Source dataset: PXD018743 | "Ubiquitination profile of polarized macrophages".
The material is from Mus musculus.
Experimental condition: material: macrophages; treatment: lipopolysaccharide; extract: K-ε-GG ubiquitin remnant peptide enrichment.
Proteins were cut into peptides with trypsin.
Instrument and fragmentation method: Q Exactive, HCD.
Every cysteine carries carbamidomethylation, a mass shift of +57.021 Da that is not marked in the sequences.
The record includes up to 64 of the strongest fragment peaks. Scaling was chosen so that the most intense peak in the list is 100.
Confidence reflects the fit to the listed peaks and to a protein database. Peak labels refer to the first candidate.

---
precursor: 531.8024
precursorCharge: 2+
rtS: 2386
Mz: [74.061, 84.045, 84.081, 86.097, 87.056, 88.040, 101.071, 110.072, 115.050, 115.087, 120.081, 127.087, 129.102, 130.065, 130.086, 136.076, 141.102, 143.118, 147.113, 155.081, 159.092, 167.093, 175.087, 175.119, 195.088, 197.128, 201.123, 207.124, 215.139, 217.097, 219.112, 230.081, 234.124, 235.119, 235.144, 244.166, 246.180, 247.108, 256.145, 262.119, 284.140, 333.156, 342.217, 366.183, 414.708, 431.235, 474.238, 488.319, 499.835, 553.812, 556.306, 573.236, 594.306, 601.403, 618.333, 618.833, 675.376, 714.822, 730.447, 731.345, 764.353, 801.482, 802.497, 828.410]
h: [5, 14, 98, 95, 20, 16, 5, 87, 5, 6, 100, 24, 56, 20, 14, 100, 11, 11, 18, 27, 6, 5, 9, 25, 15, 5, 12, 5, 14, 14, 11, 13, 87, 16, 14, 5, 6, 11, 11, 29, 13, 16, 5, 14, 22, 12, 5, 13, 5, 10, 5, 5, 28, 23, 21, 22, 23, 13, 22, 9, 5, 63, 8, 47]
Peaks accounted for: 147.113: y1; 246.180: y2; 488.319: y3; 601.403: y4; 730.447: y5; 801.482: y6; 262.119: b2; 333.156: b3; 129.102: y1-H2O; 130.086: y1-NH3; 87.056: a1; 234.124: a2; 556.306: internal AELK(gg); 84.045: immonium E-H2O; 84.081: immonium K-NH3; 86.097: immonium L/I; 120.081: immonium F
Sequences that fit:
1. NFAELK(gg)VK, probability 99%
Calculated monoisotopic mass: 1061.5869 Da
Mass error: +3.1 ppm
Backbone bonds with an ion: 6 of 7
Observed mass: 1061.590 Da